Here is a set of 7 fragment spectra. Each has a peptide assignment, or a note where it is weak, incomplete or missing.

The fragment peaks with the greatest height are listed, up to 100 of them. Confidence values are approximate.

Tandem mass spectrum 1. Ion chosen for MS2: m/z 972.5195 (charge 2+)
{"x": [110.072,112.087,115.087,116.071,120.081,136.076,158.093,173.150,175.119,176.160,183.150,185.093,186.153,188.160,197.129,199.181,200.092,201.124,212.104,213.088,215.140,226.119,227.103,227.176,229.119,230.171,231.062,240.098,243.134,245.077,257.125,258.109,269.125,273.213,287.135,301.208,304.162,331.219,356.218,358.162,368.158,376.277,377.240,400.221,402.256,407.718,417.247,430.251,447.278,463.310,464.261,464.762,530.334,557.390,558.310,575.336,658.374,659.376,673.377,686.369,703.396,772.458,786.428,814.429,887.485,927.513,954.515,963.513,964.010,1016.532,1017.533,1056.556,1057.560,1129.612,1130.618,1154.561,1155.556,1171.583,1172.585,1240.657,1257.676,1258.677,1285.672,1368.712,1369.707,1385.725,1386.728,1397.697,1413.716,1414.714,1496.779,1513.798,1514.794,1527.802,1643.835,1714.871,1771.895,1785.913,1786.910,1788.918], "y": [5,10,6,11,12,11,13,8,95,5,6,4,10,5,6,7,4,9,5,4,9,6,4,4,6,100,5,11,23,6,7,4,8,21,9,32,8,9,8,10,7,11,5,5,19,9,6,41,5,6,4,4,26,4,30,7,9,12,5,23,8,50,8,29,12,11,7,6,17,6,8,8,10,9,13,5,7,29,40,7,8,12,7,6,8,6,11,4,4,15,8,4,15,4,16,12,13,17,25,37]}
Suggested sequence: [+229.1629]-AEQQQLEDIELLER at M+1
Est. probability: 0.99
Modified residues: a TMT 6/10/11-plex tag on the N-terminus; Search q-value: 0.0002; Order not shown by the fragments: none
Peak labels: 112.087: immonium R-NH3, 158.093: y1-NH3, 175.119: y1, 199.181: internal-LL-CO, 201.124: internal-DI-CO, 215.140: internal-LE-CO, 227.176: internal-LL, 229.119: internal-DI, 230.171: cleaved tag, 240.098: internal-EQ-H2O, 243.134: internal-LE, 245.077: internal-ED, 257.125: internal-QQ, 258.109: internal-EQ, 273.213: a1, 287.135: y2-NH3, 301.208: b1, 304.162: y2, 356.218: internal-IEL, 358.162: internal-LED, 400.221: y3-NH3, 402.256: a2, 417.247: y3, 430.251: b2, 530.334: y4, 558.310: b3, 658.374: a4, 659.376: y5, 686.369: b4, 772.458: y6, 786.428: a5, 814.429: b5, 887.485: y7, 927.513: b6, 963.513: p-NH3^2+, 964.010: p-NH3^2+ M+1, 1016.532: y8, 1017.533: y8 M+1, 1056.556: b7, 1057.560: b7 M+1, 1129.612: y9, 1130.618: y9 M+1, 1154.561: b8-NH3, 1155.556: b8-NH3 M+1, 1171.583: b8, 1172.585: b8 M+1, 1240.657: y10-NH3, 1257.676: y10, 1258.677: y10 M+1, 1368.712: y11-NH3, 1369.707: y11-NH3 M+1, 1385.725: y11, 1386.728: y11 M+1, 1413.716: b10, 1414.714: b10 M+1, 1513.798: y12, 1514.794: y12 M+1

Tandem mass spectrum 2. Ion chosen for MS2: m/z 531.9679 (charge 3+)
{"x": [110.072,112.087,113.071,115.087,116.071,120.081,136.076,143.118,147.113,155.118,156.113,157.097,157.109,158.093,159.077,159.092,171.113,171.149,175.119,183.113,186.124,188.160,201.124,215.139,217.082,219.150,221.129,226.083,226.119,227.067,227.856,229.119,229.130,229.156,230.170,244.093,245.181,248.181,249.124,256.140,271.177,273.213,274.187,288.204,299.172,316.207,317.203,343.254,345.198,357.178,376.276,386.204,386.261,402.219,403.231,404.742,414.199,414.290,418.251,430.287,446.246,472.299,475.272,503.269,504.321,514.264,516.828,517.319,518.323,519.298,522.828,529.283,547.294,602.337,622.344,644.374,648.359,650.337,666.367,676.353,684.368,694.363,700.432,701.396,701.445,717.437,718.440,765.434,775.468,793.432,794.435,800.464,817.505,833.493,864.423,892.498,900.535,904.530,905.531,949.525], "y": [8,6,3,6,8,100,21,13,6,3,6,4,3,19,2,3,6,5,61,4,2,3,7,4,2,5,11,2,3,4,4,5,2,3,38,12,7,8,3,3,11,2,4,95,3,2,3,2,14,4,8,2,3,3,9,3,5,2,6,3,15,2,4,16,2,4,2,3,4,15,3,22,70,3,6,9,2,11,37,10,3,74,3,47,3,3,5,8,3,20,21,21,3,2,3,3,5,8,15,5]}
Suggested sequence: [+229.1629]-DTTFVVGLQDLR at M+1
Est. probability: 0.99
Modified residues: a TMT 6/10/11-plex tag on the N-terminus; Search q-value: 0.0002; Order not shown by the fragments: L8-Q9
Peak labels: 112.087: immonium R-NH3, 120.081: immonium F, 143.118: internal-GL-CO, 157.097: internal-VG, 157.109: y1-H2O, 158.093: y1-NH3, 171.113: internal-GL, 175.119: y1, 201.124: internal-DL-CO, 221.129: internal-TF-CO, 229.119: internal-DL, 230.170: cleaved tag, 244.093: internal-QD, 249.124: internal-TF, 271.177: y2-NH3, 288.204: y2, 299.172: internal-GLQ, 317.203: a1, 345.198: b1, 357.178: internal-LQD, 386.204: y3-NH3, 403.231: y3, 414.199: internal-GLQD, 418.251: a2, 446.246: b2, 514.264: y4-NH3, 519.298: a3, 529.283: b3-H2O, 547.294: b3, 644.374: y5, 666.367: a4, 676.353: b4-H2O, 684.368: y6-NH3, 694.363: b4, 701.396: y6, 765.434: a5, 793.432: b5, 794.435: b5 M+1, 800.464: y7, 892.498: b6, 949.525: b7

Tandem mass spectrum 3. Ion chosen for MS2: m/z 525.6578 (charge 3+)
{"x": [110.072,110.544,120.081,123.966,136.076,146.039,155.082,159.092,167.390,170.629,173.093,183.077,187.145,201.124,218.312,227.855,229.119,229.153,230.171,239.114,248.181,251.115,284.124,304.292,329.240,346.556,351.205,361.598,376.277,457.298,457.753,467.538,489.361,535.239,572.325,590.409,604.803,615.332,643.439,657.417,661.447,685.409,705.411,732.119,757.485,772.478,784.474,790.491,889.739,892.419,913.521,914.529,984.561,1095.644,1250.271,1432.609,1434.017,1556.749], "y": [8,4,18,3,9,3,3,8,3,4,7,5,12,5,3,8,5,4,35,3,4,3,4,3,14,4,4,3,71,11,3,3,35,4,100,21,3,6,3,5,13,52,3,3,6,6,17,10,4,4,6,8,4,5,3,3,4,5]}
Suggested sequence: [+229.1629]-VQDLVEATLK[+229.1629] at M+1
Est. probability: 0.99
Modified residues: a TMT 6/10/11-plex tag on the N-terminus and a TMT 6/10/11-plex tag on K10; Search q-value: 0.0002; Order not shown by the fragments: none
Peak labels: 155.082: internal-AT-H2O, 173.093: internal-AT, 201.124: internal-DL-CO, 229.119: internal-DL, 230.171: cleaved tag, 329.240: b1, 376.277: y1, 457.298: b2, 489.361: y2, 572.325: b3, 590.409: y3, 643.439: y4-H2O, 657.417: a4, 661.447: y4, 685.409: b4, 772.478: y5-H2O, 784.474: b5, 790.491: y5, 913.521: b6, 914.529: b6 M+1, 984.561: b7

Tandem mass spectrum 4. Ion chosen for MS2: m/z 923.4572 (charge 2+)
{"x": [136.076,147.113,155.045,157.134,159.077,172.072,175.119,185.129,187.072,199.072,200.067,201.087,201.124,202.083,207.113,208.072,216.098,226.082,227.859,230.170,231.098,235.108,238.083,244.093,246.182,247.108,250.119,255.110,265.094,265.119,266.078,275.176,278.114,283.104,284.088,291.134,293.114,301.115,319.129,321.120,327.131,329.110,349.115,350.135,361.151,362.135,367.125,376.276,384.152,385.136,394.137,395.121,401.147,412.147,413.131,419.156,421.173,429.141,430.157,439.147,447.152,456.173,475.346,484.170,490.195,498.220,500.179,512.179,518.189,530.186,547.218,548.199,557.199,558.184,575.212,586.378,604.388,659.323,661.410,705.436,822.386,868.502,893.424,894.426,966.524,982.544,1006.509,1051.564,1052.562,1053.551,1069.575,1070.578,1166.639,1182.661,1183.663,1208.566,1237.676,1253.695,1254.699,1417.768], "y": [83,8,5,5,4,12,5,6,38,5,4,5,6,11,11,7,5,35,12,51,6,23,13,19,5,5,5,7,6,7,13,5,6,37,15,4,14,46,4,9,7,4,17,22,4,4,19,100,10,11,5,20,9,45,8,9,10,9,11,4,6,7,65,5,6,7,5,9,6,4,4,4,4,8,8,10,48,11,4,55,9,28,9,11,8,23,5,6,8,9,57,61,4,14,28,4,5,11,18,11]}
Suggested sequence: ENGEYALSNYTEVK[+229.1629]
Est. probability: 0.99
Modified residues: a TMT 6/10/11-plex tag on K14; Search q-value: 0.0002; Order not shown by the fragments: E1-N2
Peak labels: 136.076: immonium Y, 157.134: internal-AL-CO, 159.077: internal-GE-CO, 172.072: internal-NG, 185.129: internal-AL, 187.072: internal-GE, 201.124: internal-LS, 202.083: internal-SN, 207.113: internal-YA-CO, 216.098: a2, 226.082: b2-H2O, 230.170: cleaved tag, 231.098: internal-TE, 235.108: internal-YA, 244.093: b2, 247.108: internal-YT-H2O, 250.119: internal-NY-CO, 265.119: internal-YT, 278.114: internal-NY, 283.104: b3-H2O, 284.088: b3-NH3, 293.114: internal-EY, 301.115: b3, 350.135: internal-GEY, 376.276: y1, 412.147: b4-H2O, 413.131: b4-NH3, 421.173: internal-GEYA, 430.157: b4, 475.346: y2, 575.212: b5-H2O, 586.378: y3-H2O, 604.388: y3, 705.436: y4, 868.502: y5, 982.544: y6, 1051.564: y7-H2O, 1069.575: y7, 1070.578: y7 M+1, 1182.661: y8, 1253.695: y9

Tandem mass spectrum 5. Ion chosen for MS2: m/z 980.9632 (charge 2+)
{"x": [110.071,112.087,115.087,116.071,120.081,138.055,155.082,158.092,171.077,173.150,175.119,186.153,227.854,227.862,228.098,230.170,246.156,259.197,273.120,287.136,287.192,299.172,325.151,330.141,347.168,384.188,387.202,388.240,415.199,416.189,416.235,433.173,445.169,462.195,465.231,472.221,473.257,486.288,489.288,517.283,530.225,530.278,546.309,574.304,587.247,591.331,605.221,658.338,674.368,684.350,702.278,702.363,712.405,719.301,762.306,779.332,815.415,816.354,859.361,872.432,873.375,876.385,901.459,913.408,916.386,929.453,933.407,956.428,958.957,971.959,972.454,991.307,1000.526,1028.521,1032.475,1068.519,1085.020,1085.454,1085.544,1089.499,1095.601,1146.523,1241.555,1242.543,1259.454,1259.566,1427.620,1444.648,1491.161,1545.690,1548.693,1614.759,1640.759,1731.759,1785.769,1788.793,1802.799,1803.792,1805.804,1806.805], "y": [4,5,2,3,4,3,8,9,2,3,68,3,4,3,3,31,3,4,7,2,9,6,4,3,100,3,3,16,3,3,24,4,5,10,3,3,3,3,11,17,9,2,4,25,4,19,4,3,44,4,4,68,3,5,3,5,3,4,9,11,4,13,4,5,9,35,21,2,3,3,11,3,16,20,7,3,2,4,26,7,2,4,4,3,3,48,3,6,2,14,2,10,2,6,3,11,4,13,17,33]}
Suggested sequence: [+229.1629]-GETGQP[+15.9949]GGVGPP[+15.9949]GFDGDR
Est. probability: 0.75
Peak labels: 112.087: immonium R-NH3, 120.081: immonium F, 155.082: internal-GP, 158.092: y1-NH3, 171.077: internal-P[+15.9949]G, 175.119: y1, 228.098: internal-P[+15.9949]GG, 230.170: cleaved tag, 259.197: a1, 273.120: y2-NH3, 287.136: internal-TGQ, 287.192: b1, 325.151: internal-GPP[+15.9949]G, 330.141: y3-NH3, 347.168: y3, 384.188: internal-P[+15.9949]GGVG, 388.240: a2, 415.199: internal-PP[+15.9949]GF, 416.235: b2, 433.173: internal-P[+15.9949]GFD, 445.169: y4-NH3, 462.195: y4, 489.288: a3, 517.283: b3, 530.225: internal-PP[+15.9949]GFD, 546.309: a4, 574.304: b4, 587.247: internal-PP[+15.9949]GFDG, 605.221: internal-P[+15.9949]GFDGD, 674.368: a5, 684.350: b5-H2O, 702.363: b5, 762.306: y7-NH3, 779.332: y7, 815.415: b6, 859.361: y8-NH3, 872.432: b7, 876.385: y8, 901.459: a8, 916.386: y9-NH3, 929.453: b8, 933.407: y9, 971.959: p-H2O^2+, 972.454: p-NH3^2+, 1000.526: a9, 1028.521: b9, 1032.475: y10, 1068.519: b10-NH3, 1085.544: b10, 1089.499: y11, 1146.523: y12, 1241.555: y13-H2O, 1242.543: y13-NH3, 1259.566: y13, 1427.620: y15-NH3, 1444.648: y15, 1545.690: y16, 1614.759: b15

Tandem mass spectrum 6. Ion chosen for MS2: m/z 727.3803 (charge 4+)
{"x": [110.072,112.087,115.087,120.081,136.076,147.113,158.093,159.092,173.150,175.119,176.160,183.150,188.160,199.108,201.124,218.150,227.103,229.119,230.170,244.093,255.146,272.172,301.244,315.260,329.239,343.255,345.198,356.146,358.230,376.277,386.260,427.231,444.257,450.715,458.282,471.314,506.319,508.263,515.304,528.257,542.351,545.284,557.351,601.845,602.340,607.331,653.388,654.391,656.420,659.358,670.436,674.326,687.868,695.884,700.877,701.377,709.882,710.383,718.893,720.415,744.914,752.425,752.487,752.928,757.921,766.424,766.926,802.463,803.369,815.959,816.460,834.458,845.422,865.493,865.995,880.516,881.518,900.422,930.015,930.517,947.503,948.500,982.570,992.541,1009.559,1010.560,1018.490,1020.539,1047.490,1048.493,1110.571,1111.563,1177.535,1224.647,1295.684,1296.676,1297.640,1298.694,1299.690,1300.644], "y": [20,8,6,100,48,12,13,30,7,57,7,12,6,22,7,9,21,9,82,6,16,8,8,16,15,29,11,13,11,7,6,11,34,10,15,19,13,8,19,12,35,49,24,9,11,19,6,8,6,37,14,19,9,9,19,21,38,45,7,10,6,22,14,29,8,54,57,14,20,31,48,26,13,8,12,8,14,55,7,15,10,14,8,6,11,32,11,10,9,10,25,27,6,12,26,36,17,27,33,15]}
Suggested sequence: [+229.1629]-VGESQDK[+229.1629]DTLVVEFPEEPSWR at M+1
Est. probability: 0.99
Modified residues: a TMT 6/10/11-plex tag on the N-terminus and a TMT 6/10/11-plex tag on K7; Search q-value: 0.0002; Order not shown by the fragments: Q5-D6, P18-W20
Peak labels: 112.087: immonium R-NH3, 120.081: immonium F, 158.093: y1-NH3, 159.092: immonium W, 175.119: y1, 230.170: cleaved tag, 301.244: a1, 329.239: b1, 356.146: internal-PEE, 386.260: b2, 450.715: y7^2+, 515.304: b3, 528.257: y4-NH3, 545.284: y4, 601.845: b7^2+, 602.340: b4, 659.358: b8^2+, 674.326: y5, 700.877: b9-H2O^2+, 701.377: b9-H2O^2+ M+1, 709.882: b9^2+, 710.383: b9^2+ M+1, 766.424: b10^2+, 766.926: b10^2+ M+1, 803.369: y6, 815.959: b11^2+, 816.460: b11^2+ M+1, 845.422: b6, 865.493: b12^2+, 865.995: b12^2+ M+1, 900.422: y7, 930.015: b13^2+, 930.517: b13^2+ M+1, 1047.490: y8, 1048.493: y8 M+1, 1299.690: b8-H2O

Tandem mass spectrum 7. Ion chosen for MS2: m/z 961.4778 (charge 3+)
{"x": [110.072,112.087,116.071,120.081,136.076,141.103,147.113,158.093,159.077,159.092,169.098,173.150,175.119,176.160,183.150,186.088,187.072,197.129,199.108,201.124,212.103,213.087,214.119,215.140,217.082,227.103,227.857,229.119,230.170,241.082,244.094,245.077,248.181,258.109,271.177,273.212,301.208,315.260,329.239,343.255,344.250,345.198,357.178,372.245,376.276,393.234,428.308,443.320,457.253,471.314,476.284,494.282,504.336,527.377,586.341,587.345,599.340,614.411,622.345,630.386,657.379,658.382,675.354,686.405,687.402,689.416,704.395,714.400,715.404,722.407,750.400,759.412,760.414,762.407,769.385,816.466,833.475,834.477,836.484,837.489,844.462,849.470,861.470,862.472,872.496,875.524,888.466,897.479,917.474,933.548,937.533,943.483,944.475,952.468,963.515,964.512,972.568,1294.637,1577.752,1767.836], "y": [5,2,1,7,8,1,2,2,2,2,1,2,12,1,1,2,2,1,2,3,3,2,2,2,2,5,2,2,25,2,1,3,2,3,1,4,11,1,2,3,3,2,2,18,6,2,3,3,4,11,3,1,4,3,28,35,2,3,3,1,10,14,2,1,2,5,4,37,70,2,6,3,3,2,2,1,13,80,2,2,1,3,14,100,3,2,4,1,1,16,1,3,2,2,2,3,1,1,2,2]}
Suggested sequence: [+229.1629]-YTQQVNYDSADELDATFGQQK[+229.1629] at M+3
Est. probability: 0.90
Modified residues: a TMT 6/10/11-plex tag on the N-terminus and a TMT 6/10/11-plex tag on K21; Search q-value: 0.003; Order not shown by the fragments: Y7-A15, G18-Q19
Peak labels: 120.081: immonium F, 136.076: immonium Y, 230.170: cleaved tag, 376.276: y1, 393.234: b1, 494.282: b2, 504.336: y2, 622.345: b3, 689.416: y4, 722.407: a4, 750.400: b4, 836.484: y5, 837.489: y5 M+1, 849.470: b5, 937.533: y6, 963.515: b6, 964.512: b6 M+1

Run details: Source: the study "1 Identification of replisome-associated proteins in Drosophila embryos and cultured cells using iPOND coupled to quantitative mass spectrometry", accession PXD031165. The sample analysed here came from Drosophila melanogaster. iPOND (isolation of proteins on nascent DNA) coupled to TMT quantitative proteomics was used to identify replication fork-associated proteins in post-MZT Drosophila embryos and cultured S2 cells. EdU pulse-labelled samples were compared with thymidine chase controls across biological replicates multiplexed in one TMT experiment per system. Sample conditions: extract: iPOND streptavidin pull-down of EdU-labelled nascent chromatin; multiplexed conditions: EdU pulse and thymidine chase replicates. The enzyme used for digestion was trypsin. Which fragmentation method? HCD.